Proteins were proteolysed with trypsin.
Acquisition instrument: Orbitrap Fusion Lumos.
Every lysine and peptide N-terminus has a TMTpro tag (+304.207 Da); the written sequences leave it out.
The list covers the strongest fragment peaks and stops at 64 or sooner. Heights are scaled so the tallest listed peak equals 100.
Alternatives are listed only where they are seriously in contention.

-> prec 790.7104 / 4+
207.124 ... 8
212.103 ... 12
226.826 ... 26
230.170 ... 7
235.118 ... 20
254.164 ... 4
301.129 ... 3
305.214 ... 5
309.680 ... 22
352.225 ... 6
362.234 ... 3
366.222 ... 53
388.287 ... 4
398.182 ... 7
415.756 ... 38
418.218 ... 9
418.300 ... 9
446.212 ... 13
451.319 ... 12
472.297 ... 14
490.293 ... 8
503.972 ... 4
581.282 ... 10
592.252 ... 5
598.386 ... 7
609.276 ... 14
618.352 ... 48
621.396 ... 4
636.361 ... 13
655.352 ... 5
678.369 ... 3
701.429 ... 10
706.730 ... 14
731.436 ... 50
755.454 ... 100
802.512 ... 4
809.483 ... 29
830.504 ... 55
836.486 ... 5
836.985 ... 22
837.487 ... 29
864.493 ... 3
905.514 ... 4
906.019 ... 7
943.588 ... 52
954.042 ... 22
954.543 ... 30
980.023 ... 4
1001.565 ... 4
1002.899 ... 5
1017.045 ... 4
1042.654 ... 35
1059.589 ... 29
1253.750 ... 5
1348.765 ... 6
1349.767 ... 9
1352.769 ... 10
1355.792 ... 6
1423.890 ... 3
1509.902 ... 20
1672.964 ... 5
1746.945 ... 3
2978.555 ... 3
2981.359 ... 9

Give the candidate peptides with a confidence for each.
1. GQQLVLVPNPHYPGNKPNFK (confidence 0.99)

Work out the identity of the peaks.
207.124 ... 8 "int. PH-CO"
212.103 ... 12 "int. PN"
226.826 ... 26 "none"
230.170 ... 7 "none"
235.118 ... 20 "int. PH"
254.164 ... 4 "none"
301.129 ... 3 "int. HY"
305.214 ... 5 "cleaved tag"
309.680 ... 22 "none"
352.225 ... 6 "none"
362.234 ... 3 "b1"
366.222 ... 53 "none"
388.287 ... 4 "none"
398.182 ... 7 "int. PHY"
415.756 ... 38 "none"
418.218 ... 9 "none"
418.300 ... 9 "none"
446.212 ... 13 "int. PNPH"
451.319 ... 12 "y1"
472.297 ... 14 "none"
490.293 ... 8 "b2"
503.972 ... 4 "y8(3+)"
581.282 ... 10 "none"
592.252 ... 5 "none"
598.386 ... 7 "y2"
609.276 ... 14 "int. PNPHY"
618.352 ... 48 "b3"
621.396 ... 4 "y5(2+)"
636.361 ... 13 "y11(3+)"
655.352 ... 5 "none"
678.369 ... 3 "none"
701.429 ... 10 "int. PGNK"
706.730 ... 14 "y13(3+)"
731.436 ... 50 "b4"
755.454 ... 100 "y8(2+)"
802.512 ... 4 "a5"
809.483 ... 29 "y4"
830.504 ... 55 "b5"
836.486 ... 5 "none"
836.985 ... 22 "y9(2+)"
837.487 ... 29 "y9(2+) 13C"
864.493 ... 3 "none"
905.514 ... 4 "y10(2+)"
906.019 ... 7 "y10(2+) 13C"
943.588 ... 52 "b6"
954.042 ... 22 "y11(2+)"
954.543 ... 30 "y11(2+) 13C"
980.023 ... 4 "none"
1001.565 ... 4 "none"
1002.899 ... 5 "none"
1017.045 ... 4 "none"
1042.654 ... 35 "b7"
1059.589 ... 29 "y13(2+)"
1253.750 ... 5 "b9"
1348.765 ... 6 "none"
1349.767 ... 9 "none"
1352.769 ... 10 "none"
1355.792 ... 6 "none"
1423.890 ... 3 "none"
1509.902 ... 20 "y8"
1672.964 ... 5 "y9"
1746.945 ... 3 "none"
2978.555 ... 3 "none"
2981.359 ... 9 "none"